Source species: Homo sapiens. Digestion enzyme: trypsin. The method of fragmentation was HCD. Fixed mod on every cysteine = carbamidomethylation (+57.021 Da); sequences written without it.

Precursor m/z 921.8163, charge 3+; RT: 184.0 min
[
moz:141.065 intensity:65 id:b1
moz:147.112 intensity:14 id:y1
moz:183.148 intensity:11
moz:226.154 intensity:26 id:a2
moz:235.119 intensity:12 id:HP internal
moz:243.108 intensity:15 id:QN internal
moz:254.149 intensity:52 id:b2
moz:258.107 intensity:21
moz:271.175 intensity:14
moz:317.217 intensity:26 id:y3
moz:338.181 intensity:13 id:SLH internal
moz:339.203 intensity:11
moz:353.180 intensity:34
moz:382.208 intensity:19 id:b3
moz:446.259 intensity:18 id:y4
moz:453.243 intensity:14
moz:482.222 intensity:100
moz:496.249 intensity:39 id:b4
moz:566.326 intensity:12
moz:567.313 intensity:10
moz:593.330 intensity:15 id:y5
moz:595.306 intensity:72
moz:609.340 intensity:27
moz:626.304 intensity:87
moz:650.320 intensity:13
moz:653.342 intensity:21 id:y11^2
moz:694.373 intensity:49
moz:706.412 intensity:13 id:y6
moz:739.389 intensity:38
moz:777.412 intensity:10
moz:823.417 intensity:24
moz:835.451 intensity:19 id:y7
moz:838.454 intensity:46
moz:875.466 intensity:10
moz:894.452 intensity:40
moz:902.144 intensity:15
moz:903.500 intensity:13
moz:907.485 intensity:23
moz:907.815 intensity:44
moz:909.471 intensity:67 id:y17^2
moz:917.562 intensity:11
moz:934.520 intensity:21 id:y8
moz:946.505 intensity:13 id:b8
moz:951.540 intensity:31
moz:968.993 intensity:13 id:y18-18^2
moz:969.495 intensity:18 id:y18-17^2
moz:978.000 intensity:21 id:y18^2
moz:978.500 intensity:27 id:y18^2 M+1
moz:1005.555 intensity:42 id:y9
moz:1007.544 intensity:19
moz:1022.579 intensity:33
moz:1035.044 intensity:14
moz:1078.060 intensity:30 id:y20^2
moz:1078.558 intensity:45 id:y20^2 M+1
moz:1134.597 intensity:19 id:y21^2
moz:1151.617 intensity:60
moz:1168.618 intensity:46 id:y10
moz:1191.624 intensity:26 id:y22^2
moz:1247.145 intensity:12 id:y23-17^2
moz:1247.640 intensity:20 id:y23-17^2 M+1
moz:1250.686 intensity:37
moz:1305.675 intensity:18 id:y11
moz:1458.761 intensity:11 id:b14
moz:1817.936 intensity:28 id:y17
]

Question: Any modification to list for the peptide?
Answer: Yes, it has carbamylation on the N-terminus.

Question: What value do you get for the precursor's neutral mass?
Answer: Take the m/z, subtract 1.00728, multiply what remains by 3, and you get 2762.427 Da.

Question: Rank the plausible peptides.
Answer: (carb)-PLQNLSLHPGSSALHYAVELFEGLK (0.99)

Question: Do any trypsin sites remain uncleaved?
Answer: No.